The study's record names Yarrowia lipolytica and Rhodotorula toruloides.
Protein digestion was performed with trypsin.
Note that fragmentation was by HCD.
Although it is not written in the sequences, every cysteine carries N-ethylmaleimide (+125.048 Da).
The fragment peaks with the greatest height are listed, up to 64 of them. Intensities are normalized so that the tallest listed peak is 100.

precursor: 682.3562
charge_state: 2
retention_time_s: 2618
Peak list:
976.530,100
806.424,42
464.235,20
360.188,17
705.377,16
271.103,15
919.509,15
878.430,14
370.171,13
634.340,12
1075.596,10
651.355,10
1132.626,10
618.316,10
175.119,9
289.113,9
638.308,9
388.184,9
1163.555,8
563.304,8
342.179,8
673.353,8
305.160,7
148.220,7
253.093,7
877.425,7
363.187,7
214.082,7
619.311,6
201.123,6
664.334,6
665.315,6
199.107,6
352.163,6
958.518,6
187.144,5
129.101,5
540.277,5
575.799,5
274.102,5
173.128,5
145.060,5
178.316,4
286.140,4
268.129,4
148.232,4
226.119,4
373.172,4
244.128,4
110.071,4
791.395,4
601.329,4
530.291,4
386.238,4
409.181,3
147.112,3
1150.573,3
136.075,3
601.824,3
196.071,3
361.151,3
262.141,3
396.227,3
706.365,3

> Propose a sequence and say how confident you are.
GSSGVGLTAAVTTDK
Certainty: very strong, 99%
Not ruled out: none found

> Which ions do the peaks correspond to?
{"y1+": 147.112, "y2+": 262.141, "y3+": 363.187, "y4+": 464.235, "y5+": 563.304, "y6+": 634.340, "y7+": 705.377, "y8+": 806.424, "y9+": 919.509, "y10+": 976.530, "y11+": 1075.596, "y12+": 1132.626, "b2+": 145.060, "b4+": 289.113, "b5+": 388.184, "y1-H2O+": 129.101, "y2-H2O+": 244.128, "y10-H2O+": 958.518, "y13-H2O++": 601.329, "b3-H2O+": 214.082, "b4-H2O+": 271.103, "b5-H2O+": 370.171, "b7-H2O+": 540.277, "a5+": 360.188, "parent-H2O++": 673.353, "int. VT-CO": 173.128, "int. VT": 201.123}

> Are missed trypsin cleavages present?
Missed sites: 0.